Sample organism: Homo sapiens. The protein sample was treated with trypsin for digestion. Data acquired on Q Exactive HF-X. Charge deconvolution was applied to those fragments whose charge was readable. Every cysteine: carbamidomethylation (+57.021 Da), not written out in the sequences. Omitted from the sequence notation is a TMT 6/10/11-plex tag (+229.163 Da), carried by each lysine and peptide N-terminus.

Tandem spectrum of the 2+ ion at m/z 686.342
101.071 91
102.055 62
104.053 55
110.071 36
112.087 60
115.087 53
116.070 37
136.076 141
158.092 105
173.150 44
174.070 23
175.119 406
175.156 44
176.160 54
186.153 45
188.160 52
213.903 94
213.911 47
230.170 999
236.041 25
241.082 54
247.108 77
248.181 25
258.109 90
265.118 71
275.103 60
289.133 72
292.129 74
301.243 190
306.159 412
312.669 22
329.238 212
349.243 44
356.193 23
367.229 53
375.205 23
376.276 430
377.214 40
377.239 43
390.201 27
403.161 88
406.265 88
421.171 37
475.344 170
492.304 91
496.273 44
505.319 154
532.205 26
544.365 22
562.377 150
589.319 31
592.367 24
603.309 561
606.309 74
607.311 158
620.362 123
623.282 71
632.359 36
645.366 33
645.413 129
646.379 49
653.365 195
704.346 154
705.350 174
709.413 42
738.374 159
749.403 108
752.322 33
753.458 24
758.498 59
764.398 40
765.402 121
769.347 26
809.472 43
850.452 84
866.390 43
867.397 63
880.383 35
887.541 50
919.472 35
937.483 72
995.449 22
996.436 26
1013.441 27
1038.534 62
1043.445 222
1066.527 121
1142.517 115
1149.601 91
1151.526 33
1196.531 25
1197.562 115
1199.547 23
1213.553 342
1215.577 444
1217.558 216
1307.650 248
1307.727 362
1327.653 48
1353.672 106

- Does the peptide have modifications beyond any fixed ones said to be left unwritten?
  No.

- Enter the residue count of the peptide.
  Residue count: 9.

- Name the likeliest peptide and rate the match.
  VYQETSEMR (99%)

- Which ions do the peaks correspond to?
  101.071 is imm. Q | 102.055 is imm. E | 104.053 is imm. M | 112.087 is imm. R-NH3 | 136.076 is imm. Y | 158.092 is y1-NH3 | 175.119 is y1 | 230.170 is tag ion | 289.133 is y2-NH3 | 301.243 is a1 | 306.159 is y2 | 329.238 is b1 | 403.161 is int(YQE-H2O) | 421.171 is int(YQE) | 492.304 is b2 | 592.367 is a3 | 620.362 is b3 | 623.282 is y5 | 749.403 is b4 | 752.322 is y6 | 850.452 is b5 | 880.383 is y7 | 919.472 is b6-H2O | 937.483 is b6 | 1038.534 is a7 | 1043.445 is y8 | 1066.527 is b7 | 1197.562 is b8

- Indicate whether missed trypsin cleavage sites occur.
  No missed sites.

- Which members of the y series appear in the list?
  y1, y2, y5, y6, y7 and y8.

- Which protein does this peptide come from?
  Myeloid leukemia factor 2 (MLF2, Q15773), residues 120 to 128.

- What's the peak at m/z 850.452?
  m/z 850.452 is identified as b5, representing the first 5 residues (VYQET), charge 1+.